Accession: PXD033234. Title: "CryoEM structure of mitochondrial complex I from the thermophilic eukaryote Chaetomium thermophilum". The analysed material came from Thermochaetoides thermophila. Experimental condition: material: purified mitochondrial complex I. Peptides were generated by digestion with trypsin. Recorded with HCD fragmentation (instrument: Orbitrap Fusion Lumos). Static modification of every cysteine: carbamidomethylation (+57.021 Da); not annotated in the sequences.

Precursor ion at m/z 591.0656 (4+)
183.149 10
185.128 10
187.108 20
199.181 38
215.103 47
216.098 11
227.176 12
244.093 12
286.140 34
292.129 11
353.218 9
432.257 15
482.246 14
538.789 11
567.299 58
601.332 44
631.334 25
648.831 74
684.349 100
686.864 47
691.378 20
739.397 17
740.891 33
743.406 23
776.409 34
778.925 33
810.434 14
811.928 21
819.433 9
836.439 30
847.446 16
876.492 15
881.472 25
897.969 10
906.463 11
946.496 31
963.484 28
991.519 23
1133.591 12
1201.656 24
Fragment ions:
ion	m/z
y3	432.257
y7	819.433
y8	906.463
y9	963.484
y9++	482.246
y10++	538.789
y11	1133.591
y11++	567.299
y12++	648.831
y13++	684.349
y14++	740.891
y15++	776.409
y16++	811.928
y17++	847.446
y18++	897.969
y19++	946.496
y19+++	631.334
b2	227.176
b7	739.397
b8	810.434
b9	881.472
a2	199.181
AI internal	185.128
NE-CO internal	216.098
NE internal	244.093
AYG internal	292.129
Best hit: IINEPTAAAIAYGLGSGKSDKER
Match confidence: 99%
Lower-ranked matches: none found
Molecular formula: C102H169N29O35
Theoretical neutral mass: 2360.2336 Da
Error: -0.1 ppm
Matched intensity: 63%
Bond coverage: 15 of 22
Protein match: Ribosome-associated molecular chaperone SSB1 (SSB1, G0SCU5)
Residues: 175-197
Neutral mass: 2360.233 Da